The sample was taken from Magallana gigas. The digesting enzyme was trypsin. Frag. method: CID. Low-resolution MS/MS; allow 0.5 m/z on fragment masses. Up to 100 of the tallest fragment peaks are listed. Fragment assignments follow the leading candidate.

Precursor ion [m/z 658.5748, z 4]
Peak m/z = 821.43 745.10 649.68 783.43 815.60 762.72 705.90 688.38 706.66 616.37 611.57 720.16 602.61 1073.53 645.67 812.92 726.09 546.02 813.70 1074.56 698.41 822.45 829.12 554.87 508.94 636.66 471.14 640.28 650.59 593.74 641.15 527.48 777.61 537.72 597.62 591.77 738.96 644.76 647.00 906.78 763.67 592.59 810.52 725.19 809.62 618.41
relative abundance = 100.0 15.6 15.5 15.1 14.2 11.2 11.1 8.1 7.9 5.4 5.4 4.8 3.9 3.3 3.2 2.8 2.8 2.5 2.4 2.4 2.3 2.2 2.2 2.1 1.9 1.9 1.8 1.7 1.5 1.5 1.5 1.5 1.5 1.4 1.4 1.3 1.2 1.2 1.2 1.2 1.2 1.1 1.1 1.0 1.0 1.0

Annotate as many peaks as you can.
649.68: y11(2+), 705.90: y12(2+) +I, 762.72: y13(2+) +I, 812.92: y14(2+) +T, 688.38: y17(3+) +NHW, 745.10: y19(3+) +GL, 783.43: y20(3+) +D, 821.43: b8, 554.87: b10(2+) +WT, 611.57: b11(2+) +I, 822.45: b8 M+1

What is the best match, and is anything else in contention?
#1 GLNDGLNHWTIIDELNTYDSGRK, probability 0.99

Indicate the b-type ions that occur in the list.
b8, b10 and b11.